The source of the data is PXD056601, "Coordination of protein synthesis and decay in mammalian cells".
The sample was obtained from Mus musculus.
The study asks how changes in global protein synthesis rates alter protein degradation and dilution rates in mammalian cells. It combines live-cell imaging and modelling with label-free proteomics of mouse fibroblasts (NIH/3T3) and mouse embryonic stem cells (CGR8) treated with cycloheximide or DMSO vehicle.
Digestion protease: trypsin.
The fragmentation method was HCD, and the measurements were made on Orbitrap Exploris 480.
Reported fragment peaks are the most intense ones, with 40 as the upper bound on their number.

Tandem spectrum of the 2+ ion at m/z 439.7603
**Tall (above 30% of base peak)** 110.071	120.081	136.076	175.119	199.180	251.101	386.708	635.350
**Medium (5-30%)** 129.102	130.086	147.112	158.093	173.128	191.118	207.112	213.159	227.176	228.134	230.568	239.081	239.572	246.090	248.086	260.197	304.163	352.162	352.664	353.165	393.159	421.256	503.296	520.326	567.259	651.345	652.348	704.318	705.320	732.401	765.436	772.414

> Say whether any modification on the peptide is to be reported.
Nope.

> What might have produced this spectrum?
IINMFLK
Estimated probability: 0.90
Also possible: LLERGYK - 0.05

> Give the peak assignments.
y1 147.112 | y2 260.197 | y5 652.348 | y6 765.436 | b2 227.176 | b6 732.401 | y1-H2O 129.102 | y1-NH3 130.086 | a2 199.180 | internal NMF 393.159 | immonium F 120.081